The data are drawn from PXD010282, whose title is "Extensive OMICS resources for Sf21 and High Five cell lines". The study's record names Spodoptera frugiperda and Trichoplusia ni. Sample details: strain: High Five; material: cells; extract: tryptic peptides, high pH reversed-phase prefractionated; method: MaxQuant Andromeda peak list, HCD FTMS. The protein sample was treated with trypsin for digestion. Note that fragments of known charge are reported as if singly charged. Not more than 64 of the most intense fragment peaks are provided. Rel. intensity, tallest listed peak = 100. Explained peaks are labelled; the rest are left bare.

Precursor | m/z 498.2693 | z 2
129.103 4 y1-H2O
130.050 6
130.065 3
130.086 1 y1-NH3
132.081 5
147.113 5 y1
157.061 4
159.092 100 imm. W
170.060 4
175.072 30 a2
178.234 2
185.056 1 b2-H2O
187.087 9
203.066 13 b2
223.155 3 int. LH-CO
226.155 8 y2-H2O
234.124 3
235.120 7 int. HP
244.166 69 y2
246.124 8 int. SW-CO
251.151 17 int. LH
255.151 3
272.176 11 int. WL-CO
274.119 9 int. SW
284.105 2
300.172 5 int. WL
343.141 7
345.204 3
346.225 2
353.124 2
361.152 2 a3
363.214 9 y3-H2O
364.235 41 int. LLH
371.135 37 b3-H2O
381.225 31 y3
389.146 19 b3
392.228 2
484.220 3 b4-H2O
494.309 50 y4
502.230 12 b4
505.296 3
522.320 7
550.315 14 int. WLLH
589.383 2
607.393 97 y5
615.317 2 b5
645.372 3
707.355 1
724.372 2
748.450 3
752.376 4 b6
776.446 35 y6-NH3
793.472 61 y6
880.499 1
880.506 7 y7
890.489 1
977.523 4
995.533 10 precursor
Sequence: DSWLLHPK
Assignment confidence: 99%
Could also be: none in contention
Modifications: none
Monoisotopic mass: 994.5236 Da
Stretches of unproven order: none